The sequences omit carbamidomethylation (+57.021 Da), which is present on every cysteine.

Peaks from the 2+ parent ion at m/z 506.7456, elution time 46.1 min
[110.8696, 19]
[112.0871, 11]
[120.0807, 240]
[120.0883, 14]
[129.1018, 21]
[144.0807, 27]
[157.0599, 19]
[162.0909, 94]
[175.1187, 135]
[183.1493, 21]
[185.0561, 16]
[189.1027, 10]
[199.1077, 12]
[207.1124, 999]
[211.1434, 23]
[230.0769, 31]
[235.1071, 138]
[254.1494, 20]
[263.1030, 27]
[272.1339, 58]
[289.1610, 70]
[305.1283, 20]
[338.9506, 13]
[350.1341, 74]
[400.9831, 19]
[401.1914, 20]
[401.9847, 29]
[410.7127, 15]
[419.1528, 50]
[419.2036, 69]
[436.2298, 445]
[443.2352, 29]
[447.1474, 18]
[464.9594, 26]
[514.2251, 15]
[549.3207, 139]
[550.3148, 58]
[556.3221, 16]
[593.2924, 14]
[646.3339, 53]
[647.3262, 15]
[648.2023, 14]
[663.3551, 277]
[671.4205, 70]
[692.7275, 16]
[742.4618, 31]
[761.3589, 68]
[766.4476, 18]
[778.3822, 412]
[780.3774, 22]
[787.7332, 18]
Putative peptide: SFDNIFNR
Reliability: 0.99
Mods: none; Chemical formula: C45H65N13O14; Calculated mass: 1011.4774 Da; Explained intensity: 76%; Protein match: Rho-related GTP-binding protein RhoD (RHOD, O00212); Location: 103-110
Ions assigned:
[110.8696, 19] (none)
[112.0871, 11] (immonium R-NH3)
[120.0807, 240] (immonium F)
[120.0883, 14] (none)
[129.1018, 21] (none)
[144.0807, 27] (none)
[157.0599, 19] (none)
[162.0909, 94] (none)
[175.1187, 135] (y1)
[183.1493, 21] (none)
[185.0561, 16] (none)
[189.1027, 10] (none)
[199.1077, 12] (none)
[207.1124, 999] (a2)
[211.1434, 23] (none)
[230.0769, 31] (DN internal)
[235.1071, 138] (b2)
[254.1494, 20] (none)
[263.1030, 27] (FD internal)
[272.1339, 58] (y2-NH3)
[289.1610, 70] (y2)
[305.1283, 20] (none)
[338.9506, 13] (none)
[350.1341, 74] (b3)
[400.9831, 19] (none)
[401.1914, 20] (none)
[401.9847, 29] (none)
[410.7127, 15] (none)
[419.1528, 50] (none)
[419.2036, 69] (y3-NH3)
[436.2298, 445] (y3)
[443.2352, 29] (none)
[447.1474, 18] (b4-NH3)
[464.9594, 26] (none)
[514.2251, 15] (none)
[549.3207, 139] (none)
[550.3148, 58] (none)
[556.3221, 16] (none)
[593.2924, 14] (none)
[646.3339, 53] (y5-NH3)
[647.3262, 15] (none)
[648.2023, 14] (none)
[663.3551, 277] (y5)
[671.4205, 70] (none)
[692.7275, 16] (none)
[742.4618, 31] (none)
[761.3589, 68] (y6-NH3)
[766.4476, 18] (none)
[778.3822, 412] (y6)
[780.3774, 22] (none)
[787.7332, 18] (none)

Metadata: The sample under study is from Homo sapiens. Fragmentation method: HCD.